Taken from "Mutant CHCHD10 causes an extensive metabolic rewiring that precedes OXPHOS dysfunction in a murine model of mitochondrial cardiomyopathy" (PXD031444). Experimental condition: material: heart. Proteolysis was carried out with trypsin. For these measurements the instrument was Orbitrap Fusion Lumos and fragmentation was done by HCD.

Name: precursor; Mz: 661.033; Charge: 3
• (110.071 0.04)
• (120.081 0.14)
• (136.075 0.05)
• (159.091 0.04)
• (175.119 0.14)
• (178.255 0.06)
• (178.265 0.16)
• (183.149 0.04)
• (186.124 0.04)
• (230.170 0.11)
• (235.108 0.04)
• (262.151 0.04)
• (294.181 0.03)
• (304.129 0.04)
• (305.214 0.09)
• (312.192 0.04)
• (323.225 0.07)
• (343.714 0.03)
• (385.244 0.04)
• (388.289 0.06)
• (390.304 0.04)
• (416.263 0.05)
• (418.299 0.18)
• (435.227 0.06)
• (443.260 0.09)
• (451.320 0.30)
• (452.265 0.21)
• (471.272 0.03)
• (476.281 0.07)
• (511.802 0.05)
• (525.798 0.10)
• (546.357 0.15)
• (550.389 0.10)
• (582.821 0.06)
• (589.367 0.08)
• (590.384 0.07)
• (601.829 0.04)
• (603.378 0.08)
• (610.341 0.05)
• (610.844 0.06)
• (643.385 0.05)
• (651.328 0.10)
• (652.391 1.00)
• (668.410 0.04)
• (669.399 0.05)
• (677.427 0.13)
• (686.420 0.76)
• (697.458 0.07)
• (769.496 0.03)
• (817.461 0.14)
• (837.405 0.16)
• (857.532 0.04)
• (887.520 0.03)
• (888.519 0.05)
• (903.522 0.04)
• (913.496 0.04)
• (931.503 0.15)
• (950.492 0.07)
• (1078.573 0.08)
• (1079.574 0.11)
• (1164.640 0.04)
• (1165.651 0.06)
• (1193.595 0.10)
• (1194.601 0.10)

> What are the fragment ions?
175.119 is y1 +R, 262.151 is y2 +S, 476.281 is y4 +TI, 589.367 is y5 +L, 686.420 is y6 +P, 343.714 is y6++, 817.461 is y7 +M, 931.503 is y8 +N, 1078.573 is y9 +F, 1193.595 is y10 +D, 903.522 is b6, 452.265 is b6++, 525.798 is b7++ +F, 1164.640 is b8 +N, 582.821 is b8++, 668.410 is y6-H2O, 669.399 is y6-NH3, 913.496 is y8-H2O, 443.260 is b6-H2O++, 294.181 is internal PLT-H2O, 312.192 is internal PLT, 120.081 is imm. F, 305.214 is whole tag, 1079.574 is y9 isotope, 1194.601 is y10 isotope

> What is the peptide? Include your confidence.
LQGGK(+304.21)DFNMPLTISR (confident)

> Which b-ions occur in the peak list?
b6, b7 and b8.

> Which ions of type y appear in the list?
y1, y2, y4, y5, y6, y7, y8, y9 and y10.

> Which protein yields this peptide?
LIM domain-binding protein 3 (Ldb3, Q9JKS4), residues 17 to 31.

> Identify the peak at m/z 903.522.
m/z 903.522 is labelled b6, which refers to the first 6 residues (LQGGKD), charge 1+.